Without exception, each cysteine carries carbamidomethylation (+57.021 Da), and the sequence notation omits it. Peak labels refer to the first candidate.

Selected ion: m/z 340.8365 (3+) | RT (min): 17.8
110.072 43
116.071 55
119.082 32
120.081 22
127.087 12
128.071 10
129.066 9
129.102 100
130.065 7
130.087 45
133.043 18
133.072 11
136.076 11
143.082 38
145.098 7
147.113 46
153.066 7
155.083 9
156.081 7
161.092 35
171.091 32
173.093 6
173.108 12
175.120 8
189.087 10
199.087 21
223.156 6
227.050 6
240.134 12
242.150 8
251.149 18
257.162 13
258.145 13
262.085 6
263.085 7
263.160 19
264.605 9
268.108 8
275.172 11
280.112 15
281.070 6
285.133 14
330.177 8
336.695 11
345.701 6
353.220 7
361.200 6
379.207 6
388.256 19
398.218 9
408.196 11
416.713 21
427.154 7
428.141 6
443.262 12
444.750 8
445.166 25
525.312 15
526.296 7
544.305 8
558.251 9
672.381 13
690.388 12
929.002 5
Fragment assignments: y(1)-H2O = 129.102 | y(1) = 147.113 | y(1)-NH3 = 130.087 | immonium H = 110.072 | a(2) = 161.092 | internal CFH = 445.166 | immonium F = 120.081 | y(6) 2+ = 416.713 | y(3) = 388.256 | y(4) 2+ = 263.160 | immonium C(cam) = 133.043 | y(4) = 525.312 | y(2)-NH3 = 258.145 | y(2)-H2O = 257.162 | y(5) = 672.381 | y(2) = 275.172 | y(6)-NH3 2+ = 408.196 | y(5) 2+ = 336.695 | b(2) = 189.087 | internal FHL = 398.218 | internal CFHL = 558.251 | internal HLQ = 379.207
Call: STCFHLQK (prob. 99%)
Chemical formula: C44H69N13O13S; Calculated monoisotopic mass: 1019.4859 Da; Error: +1.8 ppm; Bond coverage: 6 of 7; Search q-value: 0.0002; Species: Salmo salar; Measured neutral mass: 1019.488 Da; Order not shown by the fragments: S1-T2

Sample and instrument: The material is from Salmo salar. Sample details: material: blood serum. Digestion enzyme: trypsin. Acquisition details: instrument Q Exactive, fragmentation HCD.